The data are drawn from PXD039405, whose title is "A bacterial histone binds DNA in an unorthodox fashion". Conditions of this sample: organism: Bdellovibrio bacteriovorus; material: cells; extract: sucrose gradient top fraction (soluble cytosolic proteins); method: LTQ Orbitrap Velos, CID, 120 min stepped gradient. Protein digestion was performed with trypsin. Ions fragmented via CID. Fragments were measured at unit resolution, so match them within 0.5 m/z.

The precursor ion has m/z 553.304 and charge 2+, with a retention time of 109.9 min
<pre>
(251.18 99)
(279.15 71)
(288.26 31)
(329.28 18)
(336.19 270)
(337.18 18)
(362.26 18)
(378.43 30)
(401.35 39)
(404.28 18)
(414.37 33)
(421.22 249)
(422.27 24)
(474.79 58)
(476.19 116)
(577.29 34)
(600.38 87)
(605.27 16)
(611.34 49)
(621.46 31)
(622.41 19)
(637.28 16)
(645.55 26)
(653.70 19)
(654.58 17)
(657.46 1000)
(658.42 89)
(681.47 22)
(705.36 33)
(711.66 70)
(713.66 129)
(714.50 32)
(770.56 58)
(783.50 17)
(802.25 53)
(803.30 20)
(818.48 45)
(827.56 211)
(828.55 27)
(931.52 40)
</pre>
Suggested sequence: DYGIGAQILR [99%]
Observed mass: 1104.593 Da
Labelled peaks: 251.18: a2 | 279.15: b2 | 288.26: y2 | 336.19: b3 | 401.35: y3 | 414.37: y8²⁺ | 421.22: a4 | 577.29: b6 | 600.38: y5 | 657.46: y6 | 658.42: y6+i | 705.36: b7 | 770.56: y7 | 818.48: b8 | 827.56: y8 | 828.55: y8+i | 931.52: b9